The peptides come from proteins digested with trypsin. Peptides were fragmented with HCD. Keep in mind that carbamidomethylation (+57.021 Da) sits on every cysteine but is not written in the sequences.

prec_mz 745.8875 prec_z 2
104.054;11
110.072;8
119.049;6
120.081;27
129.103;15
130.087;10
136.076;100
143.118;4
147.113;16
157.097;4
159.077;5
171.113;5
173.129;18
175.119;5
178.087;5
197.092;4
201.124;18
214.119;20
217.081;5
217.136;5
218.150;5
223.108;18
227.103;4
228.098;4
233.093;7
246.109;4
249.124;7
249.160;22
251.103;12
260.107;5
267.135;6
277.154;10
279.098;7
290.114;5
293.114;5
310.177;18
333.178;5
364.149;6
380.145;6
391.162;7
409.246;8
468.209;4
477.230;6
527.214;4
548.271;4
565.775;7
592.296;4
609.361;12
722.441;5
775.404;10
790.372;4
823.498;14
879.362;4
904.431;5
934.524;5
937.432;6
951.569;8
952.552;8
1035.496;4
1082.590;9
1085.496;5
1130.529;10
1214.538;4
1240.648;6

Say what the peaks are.
147.11  y1+
310.18  y2+
409.25  y3+
609.36  y5+
722.44  y6+
823.50  y7+
1082.59  y9+
1240.65  y11+
251.10  b2+
129.10  y1-H2O+
130.09  y1-NH3+
934.52  y8-NH3+
233.09  b2-H2O+
290.11  b3-H2O+
391.16  b4-H2O+
223.11  a2+
159.08  GT internal
173.13  IS-CO internal
201.12  IS internal
228.10  SGT-H2O internal
246.11  SGT internal
260.11  MQ internal
104.05  imm(M)
136.08  imm(Y)

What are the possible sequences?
{"YSGTMQTISLVYK": 0.99}

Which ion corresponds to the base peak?
Identity of m/z 136.076: imm(Y) - the immonium ion of tyrosine.

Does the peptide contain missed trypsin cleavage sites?
There are none.

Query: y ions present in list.
y1, y2, y3, y5, y6, y7, y9 and y11.